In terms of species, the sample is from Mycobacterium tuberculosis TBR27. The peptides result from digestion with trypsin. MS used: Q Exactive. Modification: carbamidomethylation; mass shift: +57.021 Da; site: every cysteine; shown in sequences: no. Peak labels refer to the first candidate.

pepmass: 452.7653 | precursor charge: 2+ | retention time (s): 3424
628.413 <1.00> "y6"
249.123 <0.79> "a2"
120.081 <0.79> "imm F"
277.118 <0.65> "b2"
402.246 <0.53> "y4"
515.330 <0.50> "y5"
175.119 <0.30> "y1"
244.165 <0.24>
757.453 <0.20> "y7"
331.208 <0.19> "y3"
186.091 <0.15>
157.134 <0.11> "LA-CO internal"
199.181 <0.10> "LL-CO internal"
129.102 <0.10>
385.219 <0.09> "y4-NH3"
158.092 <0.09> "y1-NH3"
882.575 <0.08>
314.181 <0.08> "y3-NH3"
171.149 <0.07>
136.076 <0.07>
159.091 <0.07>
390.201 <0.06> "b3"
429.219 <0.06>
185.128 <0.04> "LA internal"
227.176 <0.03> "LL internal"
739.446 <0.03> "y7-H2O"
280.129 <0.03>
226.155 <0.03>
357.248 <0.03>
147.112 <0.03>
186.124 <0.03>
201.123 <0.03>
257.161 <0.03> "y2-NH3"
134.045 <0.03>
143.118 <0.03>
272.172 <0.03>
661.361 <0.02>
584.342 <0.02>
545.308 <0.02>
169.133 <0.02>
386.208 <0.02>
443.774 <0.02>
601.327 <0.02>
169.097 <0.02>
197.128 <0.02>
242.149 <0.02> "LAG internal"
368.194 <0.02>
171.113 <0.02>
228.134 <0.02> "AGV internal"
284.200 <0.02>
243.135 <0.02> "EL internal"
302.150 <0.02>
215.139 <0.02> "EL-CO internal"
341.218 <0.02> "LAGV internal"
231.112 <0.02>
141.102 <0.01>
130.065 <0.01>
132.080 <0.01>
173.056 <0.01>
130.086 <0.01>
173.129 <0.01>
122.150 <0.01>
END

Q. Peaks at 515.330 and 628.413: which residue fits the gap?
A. With a residue mass of 113.084, leucine or isoleucine (L/I) matches the gap of 113.083.

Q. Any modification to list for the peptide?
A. No.

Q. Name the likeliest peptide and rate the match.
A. FELLAGVR
Confidence: very strong

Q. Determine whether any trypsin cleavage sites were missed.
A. None present.

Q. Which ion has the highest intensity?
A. For m/z 628.413, the assignment is y6: the last 6 residues (LLAGVR), charge 1+.

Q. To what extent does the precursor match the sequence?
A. Using the theoretical m/z of 452.7662, one obtains an error of -1.9 ppm.

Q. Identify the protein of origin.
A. Ribonuclease VapC19 (vapC19, P9WF93), residues 41 to 48.